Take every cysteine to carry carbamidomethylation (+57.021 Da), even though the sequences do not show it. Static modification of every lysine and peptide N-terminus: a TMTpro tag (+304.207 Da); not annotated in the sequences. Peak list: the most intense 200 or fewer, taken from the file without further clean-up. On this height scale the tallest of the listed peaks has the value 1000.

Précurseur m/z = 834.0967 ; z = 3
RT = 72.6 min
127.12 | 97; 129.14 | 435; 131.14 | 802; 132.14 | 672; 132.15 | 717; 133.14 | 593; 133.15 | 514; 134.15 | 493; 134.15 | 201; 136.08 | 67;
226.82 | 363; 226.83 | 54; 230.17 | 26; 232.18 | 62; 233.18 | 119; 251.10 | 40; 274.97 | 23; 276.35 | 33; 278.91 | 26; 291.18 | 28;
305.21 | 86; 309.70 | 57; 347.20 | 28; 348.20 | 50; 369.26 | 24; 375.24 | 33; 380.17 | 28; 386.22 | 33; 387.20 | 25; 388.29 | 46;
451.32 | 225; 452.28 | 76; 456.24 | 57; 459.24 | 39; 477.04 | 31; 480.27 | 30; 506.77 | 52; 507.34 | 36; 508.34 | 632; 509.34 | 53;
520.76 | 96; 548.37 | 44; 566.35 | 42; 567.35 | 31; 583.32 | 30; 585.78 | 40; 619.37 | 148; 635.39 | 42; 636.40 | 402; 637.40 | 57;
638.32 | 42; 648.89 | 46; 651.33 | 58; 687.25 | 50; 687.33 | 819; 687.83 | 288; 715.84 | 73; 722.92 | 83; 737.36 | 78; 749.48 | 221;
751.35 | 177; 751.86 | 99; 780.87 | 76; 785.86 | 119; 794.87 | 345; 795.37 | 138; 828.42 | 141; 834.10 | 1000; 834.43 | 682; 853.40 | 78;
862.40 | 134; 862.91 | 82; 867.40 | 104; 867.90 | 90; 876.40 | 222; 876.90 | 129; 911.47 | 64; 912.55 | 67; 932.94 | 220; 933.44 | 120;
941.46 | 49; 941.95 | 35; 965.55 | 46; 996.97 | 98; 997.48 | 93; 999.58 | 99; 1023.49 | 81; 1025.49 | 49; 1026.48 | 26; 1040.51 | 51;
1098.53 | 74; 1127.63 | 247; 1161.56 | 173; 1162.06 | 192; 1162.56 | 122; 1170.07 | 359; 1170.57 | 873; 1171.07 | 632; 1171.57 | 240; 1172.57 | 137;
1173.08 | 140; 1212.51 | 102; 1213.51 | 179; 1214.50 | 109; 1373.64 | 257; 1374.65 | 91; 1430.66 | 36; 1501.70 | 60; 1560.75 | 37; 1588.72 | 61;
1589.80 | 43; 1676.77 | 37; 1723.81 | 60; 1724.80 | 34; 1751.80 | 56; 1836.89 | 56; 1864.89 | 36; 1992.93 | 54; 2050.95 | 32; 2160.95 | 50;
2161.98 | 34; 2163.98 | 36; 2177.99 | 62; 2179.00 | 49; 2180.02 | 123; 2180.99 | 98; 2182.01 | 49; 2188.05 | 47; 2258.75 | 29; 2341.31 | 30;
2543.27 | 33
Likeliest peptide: FMGRDEFADGASYLQGK (almost certain)
PTMs: only the fixed ones | Calculated mass: 2499.2713 Da | Error: -1.2 ppm | Backbone bonds with an ion: 12 of 16 | Measured neutral mass: 2499.268 Da | Residues whose order the peaks leave open: G3-D5, F7-D9
Fragment matches:
127.12 → reporter ion
129.14 → reporter ion
131.14 → reporter ion
132.14 → reporter ion
132.15 → reporter ion
133.14 → reporter ion
133.15 → reporter ion
134.15 → reporter ion
134.15 → reporter ion
136.08 → Imm-Y
251.10 → int(SY)
305.21 → intact tag
375.24 → y4++
451.32 → y1+
452.28 → b1+
456.24 → b5++
508.34 → y2+
509.34 → y2+ iso1
520.76 → b6++
583.32 → b2+
585.78 → b7-NH3++
619.37 → y3-NH3+
636.40 → y3+
637.40 → y3+ iso1
687.33 → b9++
687.83 → b9++ iso1
715.84 → b10++
749.48 → y4+
751.35 → b11++
751.86 → b11++ iso1
785.86 → b12-H2O++
794.87 → b12++
795.37 → b12++ iso1
828.42 → precursor-NH3+++
834.10 → precursor+++
834.43 → precursor+++ iso1
867.40 → b13-H2O++
867.90 → b13-H2O++ iso1
876.40 → b13++
876.90 → b13++ iso1
911.47 → b5+
912.55 → y5+
932.94 → b14++
933.44 → b14++ iso1
996.97 → b15++
997.48 → b15++ iso1
999.58 → y6+
1023.49 → b6-NH3+
1025.49 → b16++
1040.51 → b6+
1127.63 → y8+
1373.64 → b9+
1374.65 → b9+ iso1
1430.66 → b10+
1501.70 → b11+
1560.75 → a12+
1588.72 → b12+
1589.80 → y12+
1723.81 → a13+
1751.80 → b13+
1836.89 → a14+
1864.89 → b14+
1992.93 → b15+

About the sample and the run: Proteins were digested with trypsin. The instrument used was Orbitrap Fusion Lumos.